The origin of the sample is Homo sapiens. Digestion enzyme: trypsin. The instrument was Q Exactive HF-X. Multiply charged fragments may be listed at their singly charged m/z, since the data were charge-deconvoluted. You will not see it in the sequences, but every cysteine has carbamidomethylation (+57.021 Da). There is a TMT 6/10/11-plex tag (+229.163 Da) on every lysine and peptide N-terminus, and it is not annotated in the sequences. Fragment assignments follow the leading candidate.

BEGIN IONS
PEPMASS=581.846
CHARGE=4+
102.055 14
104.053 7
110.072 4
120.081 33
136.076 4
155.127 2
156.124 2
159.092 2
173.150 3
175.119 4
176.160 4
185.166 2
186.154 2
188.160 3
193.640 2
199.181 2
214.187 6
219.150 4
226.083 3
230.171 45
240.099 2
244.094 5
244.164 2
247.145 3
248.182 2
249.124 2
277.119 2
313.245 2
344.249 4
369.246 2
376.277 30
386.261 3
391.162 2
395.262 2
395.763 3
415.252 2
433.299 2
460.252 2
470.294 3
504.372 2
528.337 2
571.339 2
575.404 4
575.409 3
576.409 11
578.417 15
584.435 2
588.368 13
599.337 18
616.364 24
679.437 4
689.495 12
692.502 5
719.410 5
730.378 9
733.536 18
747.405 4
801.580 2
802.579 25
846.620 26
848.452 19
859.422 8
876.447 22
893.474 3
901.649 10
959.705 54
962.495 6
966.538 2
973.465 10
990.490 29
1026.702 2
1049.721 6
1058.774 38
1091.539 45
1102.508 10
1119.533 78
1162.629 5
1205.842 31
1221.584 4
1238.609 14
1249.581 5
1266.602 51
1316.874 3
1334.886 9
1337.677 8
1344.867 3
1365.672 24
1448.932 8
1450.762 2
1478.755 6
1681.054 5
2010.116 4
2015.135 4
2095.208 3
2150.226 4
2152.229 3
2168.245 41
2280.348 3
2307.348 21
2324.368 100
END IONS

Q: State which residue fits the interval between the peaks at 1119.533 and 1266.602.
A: Gap 147.069: phenylalanine (F), residue mass 147.068.

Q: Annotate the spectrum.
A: imm(E) (102.055); imm(M) (104.053); imm(F) (120.081); b1++ (193.640); int(FV-CO) (219.150); int(EN-H2O) (226.083); whole tag (230.171); int(EN) (244.094); b2++ (244.164); int(FV) (247.145); int(EF-CO) (249.124); int(EF) (277.119); y1 (376.277); int(NEF) (391.162); b2-NH3 (470.294); int(LIK) (584.435); a3 (588.368); b3-NH3 (599.337); b3 (616.364); a4 (719.410); b4-NH3 (730.378); y2 (733.536); b4 (747.405); y3 (846.620); a5 (848.452); b5-NH3 (859.422); b5 (876.447); y4 (959.705); a6 (962.495); b12-NH3++ (966.538); b6-NH3 (973.465); b6 (990.490); y5 (1058.774); a7 (1091.539); b7-NH3 (1102.508); b7 (1119.533); y6 (1205.842); a8 (1238.609); b8-NH3 (1249.581); b8 (1266.602); y7-H2O (1316.874); y7 (1334.886); a9 (1337.677); b9 (1365.672); y8 (1448.932); a10 (1450.762); b10 (1478.755); parent (2324.368)

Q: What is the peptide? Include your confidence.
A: RTEMENEFVLIKK 99%